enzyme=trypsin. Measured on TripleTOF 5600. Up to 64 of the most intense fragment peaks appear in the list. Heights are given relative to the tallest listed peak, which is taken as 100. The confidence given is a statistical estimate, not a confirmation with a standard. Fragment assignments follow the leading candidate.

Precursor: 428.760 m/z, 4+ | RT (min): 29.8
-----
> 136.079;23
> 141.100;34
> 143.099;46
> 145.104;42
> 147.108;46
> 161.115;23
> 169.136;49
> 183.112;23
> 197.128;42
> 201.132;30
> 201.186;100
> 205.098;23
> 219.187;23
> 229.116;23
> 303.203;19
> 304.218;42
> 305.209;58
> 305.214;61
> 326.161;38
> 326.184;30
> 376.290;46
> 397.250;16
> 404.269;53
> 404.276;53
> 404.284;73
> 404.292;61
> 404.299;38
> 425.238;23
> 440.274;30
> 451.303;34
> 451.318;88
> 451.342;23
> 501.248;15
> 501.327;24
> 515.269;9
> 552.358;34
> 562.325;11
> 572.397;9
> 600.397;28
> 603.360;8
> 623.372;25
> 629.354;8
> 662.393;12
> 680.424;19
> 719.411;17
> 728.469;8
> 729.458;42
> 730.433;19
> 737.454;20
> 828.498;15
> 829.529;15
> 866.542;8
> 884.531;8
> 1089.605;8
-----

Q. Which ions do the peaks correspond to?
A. [(451.32, "y1"), (552.36, "y2"), (680.42, "y4"), (737.45, "y5"), (884.53, "y6"), (404.28, "b1"), (501.33, "b2"), (600.40, "b3"), (729.46, "b4"), (828.50, "b5"), (1089.61, "b8"), (303.20, "y3-18^2"), (662.39, "y4-18"), (719.41, "y5-18"), (376.29, "a1"), (572.40, "a3"), (425.24, "int. PVEV"), (305.21, "tag ion")]

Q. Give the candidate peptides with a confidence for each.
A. {"(+304.21)-VPVEVFGGATK(+304.21)": "secure, 99%"}

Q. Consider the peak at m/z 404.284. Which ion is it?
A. The ion b1 accounts for m/z 404.284: the first residue (V), charge 1+.

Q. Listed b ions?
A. b1, b2, b3, b4, b5 and b8.